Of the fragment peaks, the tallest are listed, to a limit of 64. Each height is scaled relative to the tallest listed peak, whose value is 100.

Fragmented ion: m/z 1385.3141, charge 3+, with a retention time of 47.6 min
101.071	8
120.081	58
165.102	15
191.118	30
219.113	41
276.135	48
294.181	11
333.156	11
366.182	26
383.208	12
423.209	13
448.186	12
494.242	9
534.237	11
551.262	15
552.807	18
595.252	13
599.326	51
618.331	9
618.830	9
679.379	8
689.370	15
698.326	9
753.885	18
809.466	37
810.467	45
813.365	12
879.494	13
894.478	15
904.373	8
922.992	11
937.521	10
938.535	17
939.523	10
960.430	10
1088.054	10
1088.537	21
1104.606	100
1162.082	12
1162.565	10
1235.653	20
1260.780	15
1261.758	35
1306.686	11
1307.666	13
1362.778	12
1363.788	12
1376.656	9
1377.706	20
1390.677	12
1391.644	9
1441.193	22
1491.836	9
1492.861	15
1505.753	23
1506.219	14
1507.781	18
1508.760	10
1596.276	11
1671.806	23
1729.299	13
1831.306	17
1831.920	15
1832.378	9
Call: AFFQGFDFGQETAQEEFSENGPAIEAAMPQSLQKEFK
How sure: 99%
Other possibilities: none close
Modified residues: none
Formula: C187H269N45O61S
Calculated monoisotopic mass: 4152.9051 Da
Precursor error: +3.7 ppm
Bonds covered: 18 of 36
Protein: oxoglutarate dehydrogenase (succinyl-transferring) (Celly_1820, F0RC09)
Location: 35-71
Annotation: 294.181 (y2) | 679.379 (y5) | 879.494 (y7) | 1104.606 (y9) | 552.807 (y9(2+)) | 1235.653 (y10) | 618.331 (y10(2+)) | 1306.686 (y11) | 1377.706 (y12) | 689.370 (y12(2+)) | 753.885 (y13(2+)) | 894.478 (y16(2+)) | 922.992 (y17(2+)) | 1088.054 (y20(2+)) | 219.113 (b2) | 366.182 (b3) | 494.242 (b4) | 551.262 (b5) | 698.326 (b6) | 813.365 (b7) | 960.430 (b8) | 534.237 (b5-NH3) | 191.118 (a2) | 276.135 (internal-FQ) | 333.156 (internal-FQG) | 448.186 (internal-QGFD) | 101.071 (Imm-Q) | 120.081 (Imm-F) | 618.830 (y10(2+)+i)

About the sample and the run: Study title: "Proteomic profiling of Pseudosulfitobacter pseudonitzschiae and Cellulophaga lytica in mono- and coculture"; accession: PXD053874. Organisms in this study: Cellulophaga lytica and Pseudosulfitobacter pseudonitzschiae. Experimental condition: material: cells from agar colonies; medium: RMAR agar (1.2% agar). Digestion of the proteins employed trypsin. Measured on Orbitrap Exploris 480 (HCD).